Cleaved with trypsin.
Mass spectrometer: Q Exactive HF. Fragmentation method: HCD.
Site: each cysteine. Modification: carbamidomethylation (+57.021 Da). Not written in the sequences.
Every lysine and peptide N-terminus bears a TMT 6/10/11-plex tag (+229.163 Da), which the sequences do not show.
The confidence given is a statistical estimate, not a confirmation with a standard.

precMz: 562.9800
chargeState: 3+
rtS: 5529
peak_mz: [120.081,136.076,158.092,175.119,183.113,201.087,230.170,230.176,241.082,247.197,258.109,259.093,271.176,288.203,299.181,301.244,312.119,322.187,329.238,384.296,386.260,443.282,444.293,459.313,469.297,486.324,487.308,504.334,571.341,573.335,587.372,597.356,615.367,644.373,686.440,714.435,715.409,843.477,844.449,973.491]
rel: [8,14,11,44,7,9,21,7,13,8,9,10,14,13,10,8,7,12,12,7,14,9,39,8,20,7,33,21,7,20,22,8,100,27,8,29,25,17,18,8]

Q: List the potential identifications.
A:
1. VGTQVEEAAEGVLR	almost certain, 99%

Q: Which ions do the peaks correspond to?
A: 175.12 -> y1; 288.20 -> y2; 444.29 -> y4; 573.34 -> y5; 644.37 -> y6; 715.41 -> y7; 844.45 -> y8; 973.49 -> y9; 329.24 -> b1; 386.26 -> b2; 487.31 -> b3; 615.37 -> b4; 714.44 -> b5; 843.48 -> b6; 158.09 -> y1-NH3; 271.18 -> y2-NH3; 469.30 -> b3-H2O; 597.36 -> b4-H2O; 301.24 -> a1; 459.31 -> a3; 587.37 -> a4; 686.44 -> a5; 201.09 -> internal EA; 241.08 -> internal EE-H2O; 258.11 -> internal AEG; 259.09 -> internal EE; 230.17 -> intact tag

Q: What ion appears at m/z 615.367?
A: The m/z 615.367 peak is b4, meaning the first 4 residues (VGTQ), charge 1+.

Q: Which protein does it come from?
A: E3 ubiquitin-protein ligase TRIM56 (TRIM56, Q9BRZ2), residues 251 to 264.

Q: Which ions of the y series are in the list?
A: y1, y2, y4, y5, y6, y7, y8 and y9.

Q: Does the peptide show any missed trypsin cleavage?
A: Count: 0.